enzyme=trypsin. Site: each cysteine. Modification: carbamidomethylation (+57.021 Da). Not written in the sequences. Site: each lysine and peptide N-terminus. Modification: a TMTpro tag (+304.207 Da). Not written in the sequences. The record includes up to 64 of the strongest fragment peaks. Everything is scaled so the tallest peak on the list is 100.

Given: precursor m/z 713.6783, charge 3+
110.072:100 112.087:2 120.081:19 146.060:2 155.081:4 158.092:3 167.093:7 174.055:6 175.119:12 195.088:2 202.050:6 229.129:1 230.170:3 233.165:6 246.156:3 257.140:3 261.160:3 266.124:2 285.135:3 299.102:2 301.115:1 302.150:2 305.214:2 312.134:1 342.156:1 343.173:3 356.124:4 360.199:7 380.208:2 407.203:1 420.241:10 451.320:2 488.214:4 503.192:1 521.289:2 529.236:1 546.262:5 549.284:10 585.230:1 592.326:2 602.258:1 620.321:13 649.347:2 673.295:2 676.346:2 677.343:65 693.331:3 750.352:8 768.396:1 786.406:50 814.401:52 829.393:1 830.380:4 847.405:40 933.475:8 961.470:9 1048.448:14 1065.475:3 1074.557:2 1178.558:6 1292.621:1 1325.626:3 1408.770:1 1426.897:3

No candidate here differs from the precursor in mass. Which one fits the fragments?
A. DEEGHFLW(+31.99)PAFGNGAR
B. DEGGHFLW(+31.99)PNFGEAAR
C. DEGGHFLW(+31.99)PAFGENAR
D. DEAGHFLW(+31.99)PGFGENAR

The answer is D.

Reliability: 90%
What each peak is: y1 at 175.119, y2 at 246.156, y3 at 360.199, y5 at 546.262, y6 at 693.331, y7 at 750.352, y8 at 847.405, y9 at 1065.475, y10 at 1178.558, y11 at 1325.626, b1 at 420.241, b2 at 549.284, b3 at 620.321, b4 at 677.343, b5 at 814.401, b6 at 961.470, b7 at 1074.557, b8 at 1292.621, y1-NH3 at 158.092, y2-NH3 at 229.129, y3-NH3 at 343.173, y5-NH3 at 529.236, y8-H2O at 829.393, y8-NH3 at 830.380, y9-NH3 at 1048.448, a2 at 521.289, a3 at 592.326, a4 at 649.347, a5 at 786.406, a6 at 933.475, int. PG at 155.081, int. GH-CO at 167.093, int. GH at 195.088, int. FL-CO at 233.165, int. HF-CO at 257.140, int. FL at 261.160, int. AGH at 266.124, int. HF at 285.135, int. GEN at 301.115, int. PGF at 302.150, int. GHF at 342.156, int. PGFGE at 488.214, int. PGFGEN at 602.258, H immonium at 110.072, R-NH3 immonium at 112.087, F immonium at 120.081, tag ion at 305.214